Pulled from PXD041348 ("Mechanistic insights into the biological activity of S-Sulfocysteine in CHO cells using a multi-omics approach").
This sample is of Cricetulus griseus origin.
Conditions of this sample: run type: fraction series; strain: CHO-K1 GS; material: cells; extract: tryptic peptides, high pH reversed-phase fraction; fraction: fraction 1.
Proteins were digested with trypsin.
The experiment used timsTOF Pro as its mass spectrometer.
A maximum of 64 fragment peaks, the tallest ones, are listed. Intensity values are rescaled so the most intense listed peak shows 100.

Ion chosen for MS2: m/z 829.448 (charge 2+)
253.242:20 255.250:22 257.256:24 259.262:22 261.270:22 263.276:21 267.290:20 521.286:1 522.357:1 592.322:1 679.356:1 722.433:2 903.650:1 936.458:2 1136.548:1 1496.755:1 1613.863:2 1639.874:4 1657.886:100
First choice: [+304.2071]-TDASQEAEAK[+304.2071], probability 90%
Calculated monoisotopic mass: 1656.8816 Da
Bond coverage: 5 of 9
Order not shown by the fragments: T1-D2, Q5-E6, A7-E8, A9-K10
Identified fragments:
253.242 20 ?
255.250 22 ?
257.256 24 ?
259.262 22 ?
261.270 22 ?
263.276 21 ?
267.290 20 ?
521.286 1 b2
522.357 1 y2
592.322 1 b3
679.356 1 b4
722.433 2 y4
903.650 1 ?
936.458 2 b6
1136.548 1 b8
1496.755 1 ?
1613.863 2 ?
1639.874 4 ?
1657.886 100 p